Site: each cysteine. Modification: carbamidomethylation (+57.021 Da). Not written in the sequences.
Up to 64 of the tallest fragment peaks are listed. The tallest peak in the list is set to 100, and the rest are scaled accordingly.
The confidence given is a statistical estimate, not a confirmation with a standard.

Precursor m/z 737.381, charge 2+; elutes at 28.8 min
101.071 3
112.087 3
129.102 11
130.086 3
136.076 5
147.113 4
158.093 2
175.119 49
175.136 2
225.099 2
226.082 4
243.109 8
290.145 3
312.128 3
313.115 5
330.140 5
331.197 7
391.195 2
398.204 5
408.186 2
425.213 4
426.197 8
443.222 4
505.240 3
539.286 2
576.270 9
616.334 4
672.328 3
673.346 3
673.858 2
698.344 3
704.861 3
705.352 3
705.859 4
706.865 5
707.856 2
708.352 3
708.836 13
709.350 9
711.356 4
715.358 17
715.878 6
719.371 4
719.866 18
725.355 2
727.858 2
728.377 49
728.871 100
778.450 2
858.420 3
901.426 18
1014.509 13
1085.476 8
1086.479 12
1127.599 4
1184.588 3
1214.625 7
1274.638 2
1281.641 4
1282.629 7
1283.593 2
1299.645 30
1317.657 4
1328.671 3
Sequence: QNSLLWRANTDR
Estimated probability: 99%
Modified residues: none
Chemical formula: C62H100N22O20
Theoretical neutral mass: 1472.7484 Da
Bonds covered: 9 of 11
Peak annotations:
mz,ion
728.87,p-NH3^2
728.38,p-H2O^2
175.12,y1
1299.65,b11
901.43,y7-NH3
715.36,y6-NH3
1014.51,y8-NH3
576.27,y5
243.11,b2
426.20,b4-NH3
1282.63,b11-NH3
1214.63,y10-NH3
330.14,b3
313.12,b3-NH3
1127.60,y9-NH3
1281.64,b11-H2O
425.21,b4-H2O
616.33,y10^2
226.08,b2-NH3
443.22,b4
312.13,b3-H2O
505.24,y4
673.35,y11^2
101.07,a1
112.09,imm. R-NH3
1328.67,y11-NH3
290.15,y2
391.20,y3
158.09,y1-NH3
225.10,b2-H2O
539.29,b5-NH3
725.36,b6-NH3

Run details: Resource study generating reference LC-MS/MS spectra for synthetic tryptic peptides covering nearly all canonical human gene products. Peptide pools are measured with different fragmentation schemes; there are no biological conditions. The sample: run type: standard. The method of fragmentation was HCD. The peptides are synthetic standards.